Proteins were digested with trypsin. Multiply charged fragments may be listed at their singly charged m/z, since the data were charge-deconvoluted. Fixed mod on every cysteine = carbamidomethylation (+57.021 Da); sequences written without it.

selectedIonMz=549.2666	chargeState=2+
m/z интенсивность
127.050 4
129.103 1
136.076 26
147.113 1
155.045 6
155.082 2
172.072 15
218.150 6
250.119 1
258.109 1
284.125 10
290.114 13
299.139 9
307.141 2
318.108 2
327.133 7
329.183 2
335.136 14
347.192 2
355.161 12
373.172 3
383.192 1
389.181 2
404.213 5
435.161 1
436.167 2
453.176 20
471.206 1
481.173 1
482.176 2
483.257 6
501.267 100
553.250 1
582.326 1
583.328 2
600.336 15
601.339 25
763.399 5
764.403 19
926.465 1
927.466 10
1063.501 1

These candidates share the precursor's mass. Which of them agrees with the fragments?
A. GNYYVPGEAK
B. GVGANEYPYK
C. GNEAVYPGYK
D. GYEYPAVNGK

The answer is A.

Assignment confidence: 0.99
Interpreted peaks:
y1-H2O+: 129.103
immonium Y: 136.076
y1+: 147.113
b2-NH3+: 155.045
int PG: 155.082
b2+: 172.072
y2+: 218.150
int GEA: 258.109
int PGE: 284.125
int YY-CO: 299.139
a3+: 307.141
b3-NH3+: 318.108
int YY: 327.133
y3-H2O+: 329.183
b3+: 335.136
y3+: 347.192
int PGEA: 355.161
int VPGE: 383.192
y4+: 404.213
b4-NH3+: 481.173
y5-H2O+: 483.257
y5+: 501.267
y6-H2O+: 582.326
y6+: 600.336
y7+: 763.399
y8+: 926.465